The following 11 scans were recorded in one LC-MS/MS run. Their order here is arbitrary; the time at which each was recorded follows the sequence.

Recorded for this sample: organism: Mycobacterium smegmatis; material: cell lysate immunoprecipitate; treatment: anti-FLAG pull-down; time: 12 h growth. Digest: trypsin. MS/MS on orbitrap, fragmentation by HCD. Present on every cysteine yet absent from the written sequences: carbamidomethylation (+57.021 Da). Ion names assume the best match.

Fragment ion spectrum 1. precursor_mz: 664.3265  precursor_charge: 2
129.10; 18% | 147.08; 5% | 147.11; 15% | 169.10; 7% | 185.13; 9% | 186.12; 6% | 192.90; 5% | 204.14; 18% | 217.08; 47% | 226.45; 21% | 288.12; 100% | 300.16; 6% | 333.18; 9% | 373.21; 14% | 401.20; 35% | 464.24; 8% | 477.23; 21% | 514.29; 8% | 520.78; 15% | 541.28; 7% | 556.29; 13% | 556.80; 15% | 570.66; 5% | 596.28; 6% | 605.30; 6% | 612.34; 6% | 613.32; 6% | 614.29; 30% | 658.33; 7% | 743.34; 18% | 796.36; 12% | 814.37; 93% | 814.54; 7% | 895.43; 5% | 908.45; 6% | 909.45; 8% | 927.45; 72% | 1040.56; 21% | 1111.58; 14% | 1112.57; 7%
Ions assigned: 288.12 = b3 | 814.37 = y8 | 927.45 = y9 | 217.08 = b2 | 401.20 = b4 | 614.29 = y6 | 1040.56 = y10 | 477.23 = y5 | 204.14 = y2 | 743.34 = y7 | 129.10 = y1-H2O | 147.11 = y1 | 556.80 = y11 2+ 13C | 520.78 = y10 2+ | 373.21 = a4 | 1111.58 = y11 | 556.29 = y11 2+ | 796.36 = y8-H2O | 185.13 = int AL | 333.18 = y3 | 464.24 = y9 2+ | 909.45 = y9-H2O | 514.29 = b5 | 605.30 = y12-NH3 2+ | 908.45 = b9 | 596.28 = y6-H2O | 300.16 = int DAL | 186.12 = y2-H2O
Proposed peptide: TDALLAEHGSEGK
Certainty: 0.99
Other contenders: none found
Elution time: 12.9 minutes

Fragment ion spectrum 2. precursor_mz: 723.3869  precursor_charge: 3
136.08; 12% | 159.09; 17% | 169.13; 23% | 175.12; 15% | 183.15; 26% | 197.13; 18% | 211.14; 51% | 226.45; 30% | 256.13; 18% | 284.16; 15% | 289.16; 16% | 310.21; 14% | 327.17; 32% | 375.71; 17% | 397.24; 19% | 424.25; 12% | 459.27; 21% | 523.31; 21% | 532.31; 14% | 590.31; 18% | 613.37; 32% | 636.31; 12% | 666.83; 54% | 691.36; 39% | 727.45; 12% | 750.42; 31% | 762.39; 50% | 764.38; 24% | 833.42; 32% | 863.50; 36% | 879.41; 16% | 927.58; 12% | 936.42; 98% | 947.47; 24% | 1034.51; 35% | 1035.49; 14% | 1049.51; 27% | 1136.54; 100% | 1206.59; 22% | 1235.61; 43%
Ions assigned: 762.39 = y8 | 691.36 = y7 | 863.50 = b10 | 1034.51 = y11 | 833.42 = y9 | 327.17 = b4 | 750.42 = b9 | 947.47 = y10 | 1206.59 = y13 | 459.27 = y5 | 256.13 = b3 | 590.31 = y6 | 289.16 = y3 | 175.12 = y1 | 424.25 = int PIAAA
Proposed peptide: SPAAPIAAALVTASNAATMGLGGR
Certainty: 0.99
Other contenders: none found
Elution time: 54.4 minutes

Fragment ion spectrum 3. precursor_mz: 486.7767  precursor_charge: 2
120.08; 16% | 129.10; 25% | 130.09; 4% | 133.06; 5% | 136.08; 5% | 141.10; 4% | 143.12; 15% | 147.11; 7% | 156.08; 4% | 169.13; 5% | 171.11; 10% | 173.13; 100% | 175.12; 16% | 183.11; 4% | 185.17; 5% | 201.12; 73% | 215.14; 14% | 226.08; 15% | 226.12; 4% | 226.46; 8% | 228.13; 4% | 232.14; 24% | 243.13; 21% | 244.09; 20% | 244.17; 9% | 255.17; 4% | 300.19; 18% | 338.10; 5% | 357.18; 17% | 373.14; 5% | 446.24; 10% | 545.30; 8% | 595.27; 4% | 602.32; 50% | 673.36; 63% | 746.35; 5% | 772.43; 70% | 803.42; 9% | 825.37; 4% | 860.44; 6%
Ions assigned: 173.13 = a2 | 201.12 = b2 | 772.43 = y8 | 673.36 = y7 | 602.32 = y6 | 232.14 = y2 | 300.19 = b3 | 175.12 = y1 | 143.12 = int VA-CO | 171.11 = int VA | 446.24 = y4 | 545.30 = y5 | 228.13 = int VAG | 183.11 = b2-H2O
Proposed peptide: TVVAGVVDGR
Certainty: 0.99
Other contenders: none found
Elution time: 19.2 minutes

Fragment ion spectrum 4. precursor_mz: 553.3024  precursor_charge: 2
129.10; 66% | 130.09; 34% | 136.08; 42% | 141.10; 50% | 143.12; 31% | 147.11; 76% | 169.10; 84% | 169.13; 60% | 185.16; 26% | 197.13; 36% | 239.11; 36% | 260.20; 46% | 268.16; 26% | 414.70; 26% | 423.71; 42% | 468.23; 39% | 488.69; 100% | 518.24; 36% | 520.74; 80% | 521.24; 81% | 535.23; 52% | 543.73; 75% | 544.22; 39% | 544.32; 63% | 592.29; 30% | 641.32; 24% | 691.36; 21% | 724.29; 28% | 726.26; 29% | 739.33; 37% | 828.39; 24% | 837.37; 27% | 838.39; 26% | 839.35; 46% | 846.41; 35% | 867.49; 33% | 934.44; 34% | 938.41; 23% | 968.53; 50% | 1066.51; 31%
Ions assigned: 147.11 = y1 | 129.10 = y1-H2O | 968.53 = y8 | 260.20 = y2 | 423.71 = b7 2+ | 239.11 = b2 | 846.41 = b7 | 130.09 = y1-NH3 | 867.49 = y7 | 414.70 = b7-H2O 2+ | 828.39 = b7-H2O | 641.32 = y5
Proposed peptide: HTLLHEDLK
Certainty: 0.99
Other contenders: none found
Elution time: 13.3 minutes

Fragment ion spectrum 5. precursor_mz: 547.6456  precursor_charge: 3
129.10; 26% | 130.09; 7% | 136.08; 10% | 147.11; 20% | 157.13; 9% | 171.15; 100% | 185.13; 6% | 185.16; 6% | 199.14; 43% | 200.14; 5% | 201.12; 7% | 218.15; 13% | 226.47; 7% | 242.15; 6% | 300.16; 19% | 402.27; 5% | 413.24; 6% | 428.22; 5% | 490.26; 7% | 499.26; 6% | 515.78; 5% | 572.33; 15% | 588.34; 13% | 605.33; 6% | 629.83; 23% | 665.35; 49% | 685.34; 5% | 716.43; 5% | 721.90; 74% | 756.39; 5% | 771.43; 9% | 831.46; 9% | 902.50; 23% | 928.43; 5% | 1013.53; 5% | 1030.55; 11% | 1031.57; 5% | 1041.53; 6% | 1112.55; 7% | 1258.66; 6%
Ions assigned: 171.15 = a2 | 721.90 = y14 2+ | 665.35 = y13 2+ | 199.14 = b2 | 129.10 = y1-H2O | 902.50 = y9 | 629.83 = y12 2+ | 147.11 = y1 | 300.16 = int IAD | 218.15 = y2 | 588.34 = y6 | 1030.55 = y10 | 831.46 = y8 | 771.43 = y15 2+ | 157.13 = int IA-CO | 130.09 = y1-NH3 | 201.12 = y2-NH3 | 413.24 = int IADL | 185.13 = int IA | 242.15 = int LQ | 1258.66 = y12 | 428.22 = int ADLQ | 716.43 = y7 | 402.27 = y4 | 1013.53 = y10-NH3 | 515.78 = y10 2+
Proposed peptide: VVIADLQADKGEALAK
Certainty: 0.99
Other contenders: none found
Elution time: 30.9 minutes

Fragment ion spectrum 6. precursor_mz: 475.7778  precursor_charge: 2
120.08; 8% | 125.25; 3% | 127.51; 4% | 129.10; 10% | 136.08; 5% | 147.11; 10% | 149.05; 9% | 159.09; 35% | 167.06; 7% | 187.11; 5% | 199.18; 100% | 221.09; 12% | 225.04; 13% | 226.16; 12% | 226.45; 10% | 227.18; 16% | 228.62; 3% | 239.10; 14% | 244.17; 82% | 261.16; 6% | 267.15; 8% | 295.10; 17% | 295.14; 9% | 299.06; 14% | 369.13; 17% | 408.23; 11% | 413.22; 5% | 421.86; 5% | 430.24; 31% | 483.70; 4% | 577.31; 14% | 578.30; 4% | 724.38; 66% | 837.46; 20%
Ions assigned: 199.18 = a2 | 244.17 = y2 | 724.38 = y5 | 159.09 = immonium W | 430.24 = y3 | 837.46 = y6 | 227.18 = b2 | 577.31 = y4 | 226.16 = y2-H2O | 408.23 = int IFF | 129.10 = y1-H2O | 147.11 = y1 | 295.14 = int FF | 120.08 = immonium F | 267.15 = int FF-CO | 261.16 = int IF | 413.22 = y3-NH3
Proposed peptide: IIFFWPK
Certainty: 0.99
Other contenders: none found
Elution time: 49.1 minutes

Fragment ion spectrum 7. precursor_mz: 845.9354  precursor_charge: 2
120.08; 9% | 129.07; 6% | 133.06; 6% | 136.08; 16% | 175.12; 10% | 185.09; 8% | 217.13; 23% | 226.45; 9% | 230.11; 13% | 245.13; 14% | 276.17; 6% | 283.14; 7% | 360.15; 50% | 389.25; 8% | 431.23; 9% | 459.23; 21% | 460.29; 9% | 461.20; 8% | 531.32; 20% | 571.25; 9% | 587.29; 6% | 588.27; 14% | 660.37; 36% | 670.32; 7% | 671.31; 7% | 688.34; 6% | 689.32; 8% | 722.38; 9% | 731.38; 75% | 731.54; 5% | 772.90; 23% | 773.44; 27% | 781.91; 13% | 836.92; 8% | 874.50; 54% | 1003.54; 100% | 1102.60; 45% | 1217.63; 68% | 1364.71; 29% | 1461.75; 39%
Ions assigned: 1003.54 = y9 | 731.38 = y13 2+ | 1217.63 = y11 | 874.50 = y8 | 360.15 = int PFD | 1102.60 = y10 | 1461.75 = y13 | 660.37 = y6 | 1364.71 = y12 | 773.44 = y7 | 772.90 = y14-H2O 2+ | 217.13 = int PF-CO | 459.23 = int PFDV | 531.32 = y5 | 588.27 = int PFDVE | 245.13 = int PF | 781.91 = y14 2+ | 230.11 = b3 | 175.12 = y1 | 722.38 = y13-H2O 2+ | 120.08 = immonium F | 460.29 = y4 | 571.25 = b6-H2O | 836.92 = precursor-H2O 2+ | 389.25 = y3 | 461.20 = int TPFD | 670.32 = b7-H2O | 688.34 = b7 | 276.17 = y2 | 129.07 = b2
Proposed peptide: GATPFDVETLEAALTR
Certainty: 0.99
Other contenders: none found
Elution time: 53.2 minutes

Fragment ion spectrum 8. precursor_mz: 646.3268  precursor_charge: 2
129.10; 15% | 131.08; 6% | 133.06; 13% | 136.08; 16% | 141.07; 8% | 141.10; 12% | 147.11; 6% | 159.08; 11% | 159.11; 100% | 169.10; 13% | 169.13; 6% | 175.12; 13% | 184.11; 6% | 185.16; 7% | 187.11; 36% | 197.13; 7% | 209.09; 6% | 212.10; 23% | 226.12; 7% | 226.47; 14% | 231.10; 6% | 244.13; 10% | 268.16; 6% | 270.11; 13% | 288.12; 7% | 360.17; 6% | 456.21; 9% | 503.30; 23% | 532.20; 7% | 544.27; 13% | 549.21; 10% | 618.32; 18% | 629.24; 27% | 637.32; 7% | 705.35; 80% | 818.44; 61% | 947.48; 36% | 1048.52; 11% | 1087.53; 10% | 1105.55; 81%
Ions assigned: 159.11 = a2 | 1105.55 = y10 | 705.35 = y6 | 818.44 = y7 | 187.11 = b2 | 947.48 = y8 | 503.30 = y4 | 618.32 = y5 | 169.10 = b2-H2O | 175.12 = y1 | 270.11 = int GTE-H2O | 544.27 = y10-H2O 2+ | 1048.52 = y9 | 159.08 = int GT | 1087.53 = y10-H2O | 244.13 = b3 | 456.21 = b5-H2O | 141.07 = int GT-H2O | 637.32 = precursor-H2O 2+ | 226.12 = b3-H2O | 288.12 = int GTE | 231.10 = int TE | 131.08 = int GT-CO
Proposed peptide: SVGTELSDTQVR
Certainty: 0.99
Other contenders: none found
Elution time: 21.1 minutes

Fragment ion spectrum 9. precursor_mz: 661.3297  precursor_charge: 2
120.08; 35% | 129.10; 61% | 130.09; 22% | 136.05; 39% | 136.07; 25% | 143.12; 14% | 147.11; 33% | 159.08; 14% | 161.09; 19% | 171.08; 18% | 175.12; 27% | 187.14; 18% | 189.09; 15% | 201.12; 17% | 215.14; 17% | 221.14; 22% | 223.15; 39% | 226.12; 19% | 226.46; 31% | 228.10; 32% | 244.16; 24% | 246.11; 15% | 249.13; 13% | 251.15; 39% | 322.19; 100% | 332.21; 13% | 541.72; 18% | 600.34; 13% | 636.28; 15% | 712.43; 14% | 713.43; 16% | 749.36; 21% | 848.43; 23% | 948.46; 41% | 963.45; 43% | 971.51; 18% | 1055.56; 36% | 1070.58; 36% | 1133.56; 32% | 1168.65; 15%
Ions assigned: 963.45 = y9 | 228.10 = b3-H2O | 1133.56 = y11 | 848.43 = y8 | 749.36 = y7 | 161.09 = a2 | 171.08 = b2-H2O | 246.11 = b3 | 636.28 = y6 | 189.09 = b2
Proposed peptide: STGLDVLDTESKG
Certainty: 0.99
Other contenders: none found
Elution time: 30.2 minutes

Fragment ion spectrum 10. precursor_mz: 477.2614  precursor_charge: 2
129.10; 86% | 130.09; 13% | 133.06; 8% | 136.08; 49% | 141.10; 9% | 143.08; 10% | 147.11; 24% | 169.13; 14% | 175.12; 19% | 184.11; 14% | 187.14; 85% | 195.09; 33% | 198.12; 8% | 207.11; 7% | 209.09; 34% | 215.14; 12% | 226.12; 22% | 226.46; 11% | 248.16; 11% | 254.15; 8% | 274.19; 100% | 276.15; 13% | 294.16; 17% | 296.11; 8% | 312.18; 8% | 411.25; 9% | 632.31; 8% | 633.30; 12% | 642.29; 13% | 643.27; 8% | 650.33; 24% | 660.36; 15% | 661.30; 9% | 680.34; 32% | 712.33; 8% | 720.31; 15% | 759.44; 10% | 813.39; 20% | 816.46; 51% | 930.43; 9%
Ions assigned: 274.19 = y2 | 816.46 = y8 | 195.09 = b2 | 680.34 = b7 | 175.12 = y1 | 294.16 = b3 | 660.36 = y6 | 276.15 = b3-H2O | 759.44 = y7
Proposed peptide: HGVTVADVR
Certainty: 0.99
Other contenders: none found
Elution time: 10.9 minutes

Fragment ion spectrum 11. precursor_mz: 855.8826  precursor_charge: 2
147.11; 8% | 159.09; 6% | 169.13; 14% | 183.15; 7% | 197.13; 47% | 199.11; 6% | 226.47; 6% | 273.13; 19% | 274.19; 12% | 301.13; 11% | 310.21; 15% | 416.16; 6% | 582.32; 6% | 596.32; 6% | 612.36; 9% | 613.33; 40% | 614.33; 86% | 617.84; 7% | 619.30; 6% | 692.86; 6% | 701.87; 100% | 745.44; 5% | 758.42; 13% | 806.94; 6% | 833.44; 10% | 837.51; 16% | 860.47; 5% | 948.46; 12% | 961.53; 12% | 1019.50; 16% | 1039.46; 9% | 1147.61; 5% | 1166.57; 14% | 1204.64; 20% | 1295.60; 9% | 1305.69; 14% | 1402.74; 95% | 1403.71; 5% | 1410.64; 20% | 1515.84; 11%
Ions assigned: 1410.64 = y12 | 273.13 = a2 | 1019.50 = y9 | 1166.57 = y10 | 274.19 = y2 | 948.46 = y8 | 301.13 = b2 | 833.44 = y7 | 1295.60 = y11 | 416.16 = b3 | 159.09 = immonium W
Proposed peptide: NWDEFADTLTEDVR
Certainty: 0.99
Other contenders: none found
Likely also present: VPIPTGSVTDLTAELAK, charge 2, m/z 856.48; its peaks: 147.11 = y1 | 197.13 = b2 | 310.21 = b3 | 745.44 = y7 | 860.47 = y8 | 961.53 = y9 | 1204.64 = y12 | 1305.69 = y13 | 1402.74 = y14
Elution time: 48.4 minutes